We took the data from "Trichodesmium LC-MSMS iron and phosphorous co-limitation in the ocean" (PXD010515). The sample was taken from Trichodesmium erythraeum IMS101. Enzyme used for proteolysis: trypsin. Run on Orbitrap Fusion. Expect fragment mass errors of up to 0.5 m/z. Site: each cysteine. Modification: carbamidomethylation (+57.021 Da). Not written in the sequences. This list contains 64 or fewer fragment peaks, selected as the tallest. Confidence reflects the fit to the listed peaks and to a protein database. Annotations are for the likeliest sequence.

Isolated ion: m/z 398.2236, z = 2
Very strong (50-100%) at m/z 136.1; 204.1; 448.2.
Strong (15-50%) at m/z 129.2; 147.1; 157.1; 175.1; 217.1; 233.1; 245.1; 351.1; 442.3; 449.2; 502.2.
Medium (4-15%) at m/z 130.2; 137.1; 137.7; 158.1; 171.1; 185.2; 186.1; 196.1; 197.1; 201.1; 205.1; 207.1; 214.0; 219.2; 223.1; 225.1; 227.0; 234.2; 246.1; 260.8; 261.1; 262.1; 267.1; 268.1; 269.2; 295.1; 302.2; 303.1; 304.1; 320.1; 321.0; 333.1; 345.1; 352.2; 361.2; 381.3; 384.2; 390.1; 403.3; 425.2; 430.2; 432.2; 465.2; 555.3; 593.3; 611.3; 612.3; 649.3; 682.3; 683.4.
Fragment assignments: y(1)-H2O 129.2, imm Y 136.1, y(1) 147.1, a(2) 157.1, b(2) 185.2, y(2)-H2O 186.1, y(2) 204.1, a(3) 320.1, y(3) 351.1, y(3) iso1 352.2, y(4)-H2O 430.2, y(4) 448.2, y(4) iso1 449.2, y(5)-H2O 593.3, y(5) 611.3, b(6) 649.3, y(6) 682.3
Sequence: IAYPFGK - secure, 99%
Modifications: none
Chemical formula: C40H58N8O9
Calculated mass: 794.4327 Da
Precursor mass error: -0.0 ppm
Intensity explained: 53%
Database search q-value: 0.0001
Protein: Lipocalin-like domain-containing protein (Tery_3823, Q10Y07)
Residues: 29-35
Stretches of unproven order: none